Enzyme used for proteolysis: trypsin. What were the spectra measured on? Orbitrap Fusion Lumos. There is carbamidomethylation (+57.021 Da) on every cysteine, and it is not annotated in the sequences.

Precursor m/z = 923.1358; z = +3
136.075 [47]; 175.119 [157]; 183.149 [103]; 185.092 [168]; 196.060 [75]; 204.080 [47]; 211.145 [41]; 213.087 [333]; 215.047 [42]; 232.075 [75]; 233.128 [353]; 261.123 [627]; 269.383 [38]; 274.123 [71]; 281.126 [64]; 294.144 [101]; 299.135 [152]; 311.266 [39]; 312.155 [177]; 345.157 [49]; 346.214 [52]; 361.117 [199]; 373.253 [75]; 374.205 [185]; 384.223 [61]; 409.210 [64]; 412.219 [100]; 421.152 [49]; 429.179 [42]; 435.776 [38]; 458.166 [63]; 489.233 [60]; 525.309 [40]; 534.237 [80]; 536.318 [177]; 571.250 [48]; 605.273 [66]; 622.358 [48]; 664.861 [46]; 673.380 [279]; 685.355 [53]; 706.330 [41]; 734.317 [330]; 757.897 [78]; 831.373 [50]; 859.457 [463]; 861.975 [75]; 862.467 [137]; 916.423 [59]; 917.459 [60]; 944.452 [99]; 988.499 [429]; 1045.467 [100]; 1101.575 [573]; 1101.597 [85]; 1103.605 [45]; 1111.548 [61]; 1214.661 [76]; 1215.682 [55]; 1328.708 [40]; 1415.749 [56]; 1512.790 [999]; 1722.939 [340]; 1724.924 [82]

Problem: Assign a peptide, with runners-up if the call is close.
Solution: DPVPYICAEPLPSNILEWHYVVR
ID confidence: 99%
Alternative assignments: none found

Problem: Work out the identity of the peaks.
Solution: 136.075 is immonium Y; 175.119 is y1; 183.149 is internal-PL-CO; 185.092 is a2; 204.080 is internal-CA-CO; 211.145 is internal-PL; 213.087 is b2; 232.075 is internal-CA; 233.128 is internal-PY-CO; 261.123 is internal-PY; 274.123 is internal-IC; 281.126 is internal-PSN-H2O; 294.144 is b3-H2O; 299.135 is internal-PSN; 312.155 is b3; 345.157 is internal-ICA; 361.117 is internal-CAE; 373.253 is y3; 374.205 is internal-PYI; 409.210 is b4; 412.219 is internal-LPSN; 458.166 is internal-CAEP; 534.237 is internal-PYIC; 536.318 is y4; 605.273 is internal-PYICA; 622.358 is internal-PLPSNI; 664.861 is y10++; 673.380 is y5; 685.355 is b6; 734.317 is internal-PYICAE; 859.457 is y6; 861.975 is y14++; 916.423 is b8; 917.459 is parent-NH3+++; 988.499 is y7; 1045.467 is b9; 1101.575 is y8; 1214.661 is y9; 1328.708 is y10; 1415.749 is y11; 1512.790 is y12; 1722.939 is y14

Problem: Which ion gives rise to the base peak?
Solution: The m/z 1512.790 peak is y12, meaning the last 12 residues (PSNILEWHYVVR), charge 1+.